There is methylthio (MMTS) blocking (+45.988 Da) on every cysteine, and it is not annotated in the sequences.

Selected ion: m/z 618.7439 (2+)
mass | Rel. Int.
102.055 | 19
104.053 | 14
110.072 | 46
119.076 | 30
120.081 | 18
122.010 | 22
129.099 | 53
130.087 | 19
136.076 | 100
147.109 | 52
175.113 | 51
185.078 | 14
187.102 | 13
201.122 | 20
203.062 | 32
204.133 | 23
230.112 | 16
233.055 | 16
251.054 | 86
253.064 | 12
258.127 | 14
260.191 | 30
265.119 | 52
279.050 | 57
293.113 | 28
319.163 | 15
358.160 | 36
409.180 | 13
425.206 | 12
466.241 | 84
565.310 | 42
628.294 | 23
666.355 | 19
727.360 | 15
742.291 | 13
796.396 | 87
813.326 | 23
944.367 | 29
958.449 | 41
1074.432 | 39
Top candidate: YEMADSDYDK [probable, 90%]
Chemical formula: C52H73N11O22S
Calculated mass: 1235.4652 Da
Mass error: +6.5 ppm
Bonds covered: 4 of 9
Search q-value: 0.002
Source protein: Tubulin folding cofactor B (TBCB, A0A8V0Y1J5)
Assignments: 102.06: Imm-E, 104.05: Imm-M, 130.09: y1-NH3, 136.08: Imm-Y, 265.12: a2, 293.11: b2, 425.21: y3, 742.29: y6, 813.33: y7, 944.37: y8

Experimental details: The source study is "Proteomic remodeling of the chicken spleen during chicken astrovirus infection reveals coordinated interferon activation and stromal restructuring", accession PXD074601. Biological source: Gallus gallus. Experimental condition: strain: specific-pathogen-free White Leghorn; material: spleen; time: 4 days post-infection. Protein cleavage by trypsin. Spectra from Q Exactive.